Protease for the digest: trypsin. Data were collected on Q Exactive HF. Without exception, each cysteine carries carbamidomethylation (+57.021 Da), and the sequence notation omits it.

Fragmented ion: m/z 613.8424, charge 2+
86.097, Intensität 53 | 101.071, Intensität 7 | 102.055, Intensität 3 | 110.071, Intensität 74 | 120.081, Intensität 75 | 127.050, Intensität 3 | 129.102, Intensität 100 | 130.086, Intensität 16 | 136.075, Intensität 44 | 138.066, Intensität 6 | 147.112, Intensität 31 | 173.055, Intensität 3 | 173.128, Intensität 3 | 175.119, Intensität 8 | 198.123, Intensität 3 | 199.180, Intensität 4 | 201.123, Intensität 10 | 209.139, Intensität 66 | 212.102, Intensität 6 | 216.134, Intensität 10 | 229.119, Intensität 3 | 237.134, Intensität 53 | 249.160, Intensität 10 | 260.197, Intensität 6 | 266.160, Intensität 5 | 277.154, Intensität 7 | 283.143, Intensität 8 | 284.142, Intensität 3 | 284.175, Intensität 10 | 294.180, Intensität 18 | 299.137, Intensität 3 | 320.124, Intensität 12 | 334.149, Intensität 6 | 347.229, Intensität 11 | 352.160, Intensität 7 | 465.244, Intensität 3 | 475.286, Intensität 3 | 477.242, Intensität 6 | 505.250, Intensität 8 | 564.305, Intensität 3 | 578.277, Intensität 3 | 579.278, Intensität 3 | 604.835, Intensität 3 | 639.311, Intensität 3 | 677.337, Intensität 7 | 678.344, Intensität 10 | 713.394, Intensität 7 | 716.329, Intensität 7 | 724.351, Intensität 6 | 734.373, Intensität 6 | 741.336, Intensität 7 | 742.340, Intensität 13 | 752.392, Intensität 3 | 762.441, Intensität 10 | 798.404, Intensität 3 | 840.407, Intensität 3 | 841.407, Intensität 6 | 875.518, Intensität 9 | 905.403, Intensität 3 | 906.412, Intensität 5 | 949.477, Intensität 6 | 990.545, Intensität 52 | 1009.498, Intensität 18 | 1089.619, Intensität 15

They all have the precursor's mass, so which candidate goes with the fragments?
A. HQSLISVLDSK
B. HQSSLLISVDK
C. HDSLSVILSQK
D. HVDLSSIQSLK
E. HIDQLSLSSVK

D - HVDLSSIQSLK.

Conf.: very strong
Peak annotations: {"147.112": "y1 +K", "260.197": "y2 +L", "347.229": "y3 +S", "475.286": "y4 +Q", "762.441": "y7 +SSI", "875.518": "y8 +L", "990.545": "y9 +D", "1089.619": "y10 +V", "237.134": "b2 +HV", "352.160": "b3 +D", "465.244": "b4 +L", "639.311": "b6 +SS", "752.392": "b7 +I", "129.102": "y1-H2O", "130.086": "y1-NH3", "334.149": "b3-H2O", "734.373": "b7-H2O", "949.477": "b9-H2O", "209.139": "a2", "604.835": "parent-H2O++", "173.128": "int. LS-CO", "201.123": "int. LS", "229.119": "int. DL", "86.097": "imm(L/I)", "101.071": "imm(Q)", "110.071": "imm(H)"}